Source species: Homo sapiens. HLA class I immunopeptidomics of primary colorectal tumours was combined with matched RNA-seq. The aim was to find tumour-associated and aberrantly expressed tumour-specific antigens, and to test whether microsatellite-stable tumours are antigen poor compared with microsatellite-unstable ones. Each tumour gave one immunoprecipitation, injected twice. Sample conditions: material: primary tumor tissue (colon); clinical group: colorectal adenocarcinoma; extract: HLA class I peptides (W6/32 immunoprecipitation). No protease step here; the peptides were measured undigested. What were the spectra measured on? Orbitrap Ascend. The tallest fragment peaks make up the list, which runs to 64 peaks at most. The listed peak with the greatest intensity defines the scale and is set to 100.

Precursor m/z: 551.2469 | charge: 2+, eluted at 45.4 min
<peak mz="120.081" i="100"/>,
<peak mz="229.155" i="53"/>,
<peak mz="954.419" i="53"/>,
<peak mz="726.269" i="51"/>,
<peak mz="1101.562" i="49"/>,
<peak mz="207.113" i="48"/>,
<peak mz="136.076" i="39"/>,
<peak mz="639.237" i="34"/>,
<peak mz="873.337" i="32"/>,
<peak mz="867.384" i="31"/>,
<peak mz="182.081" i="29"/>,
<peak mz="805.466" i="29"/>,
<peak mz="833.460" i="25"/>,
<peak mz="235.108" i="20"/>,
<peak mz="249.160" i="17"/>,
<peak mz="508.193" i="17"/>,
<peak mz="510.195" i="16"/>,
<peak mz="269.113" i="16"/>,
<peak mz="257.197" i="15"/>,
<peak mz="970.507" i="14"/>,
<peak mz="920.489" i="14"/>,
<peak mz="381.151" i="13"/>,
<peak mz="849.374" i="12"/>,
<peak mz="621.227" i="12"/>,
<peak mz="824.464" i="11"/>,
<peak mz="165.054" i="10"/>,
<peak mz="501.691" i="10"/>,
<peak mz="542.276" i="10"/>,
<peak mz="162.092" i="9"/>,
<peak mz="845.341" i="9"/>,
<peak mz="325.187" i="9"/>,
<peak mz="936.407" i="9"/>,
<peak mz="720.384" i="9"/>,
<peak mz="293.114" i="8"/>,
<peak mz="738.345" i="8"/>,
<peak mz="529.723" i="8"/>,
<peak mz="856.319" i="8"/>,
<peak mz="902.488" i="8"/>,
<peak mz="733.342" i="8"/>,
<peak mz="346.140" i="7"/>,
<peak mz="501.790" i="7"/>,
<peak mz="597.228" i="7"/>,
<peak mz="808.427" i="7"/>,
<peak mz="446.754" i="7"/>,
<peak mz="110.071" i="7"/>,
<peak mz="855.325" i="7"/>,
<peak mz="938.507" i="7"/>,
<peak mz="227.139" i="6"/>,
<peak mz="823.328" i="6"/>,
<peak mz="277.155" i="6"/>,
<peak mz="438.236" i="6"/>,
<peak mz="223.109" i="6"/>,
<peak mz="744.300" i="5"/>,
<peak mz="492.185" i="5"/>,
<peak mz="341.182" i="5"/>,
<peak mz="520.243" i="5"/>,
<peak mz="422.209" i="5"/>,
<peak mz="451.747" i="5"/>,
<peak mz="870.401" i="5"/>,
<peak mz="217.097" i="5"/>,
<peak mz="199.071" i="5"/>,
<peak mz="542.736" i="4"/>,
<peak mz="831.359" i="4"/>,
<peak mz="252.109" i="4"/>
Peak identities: 229.155 is y2, 738.345 is y6, 867.384 is y7, 954.419 is y8, 235.108 is b2, 744.300 is b6, 873.337 is b7, 849.374 is y7-18, 936.407 is y8-18, 217.097 is b2-18, 346.140 is b3-18, 855.325 is b7-18, 856.319 is b7-17, 207.113 is a2, 845.341 is a7, 542.736 is prec-17^2+, 252.109 is internal NH, 381.151 is internal ENH, 510.195 is internal EENH, 110.071 is imm. H, 120.081 is imm. F
Sequence: FSEENHEPL (0.99)
Mods: none
Formula: C48H68N12O18
Calculated monoisotopic mass: 1100.4775 Da
Mass error: +1.6 ppm
Matched intensity: 44%
Backbone bonds with an ion: 5 of 8
Neutral mass: 1100.479 Da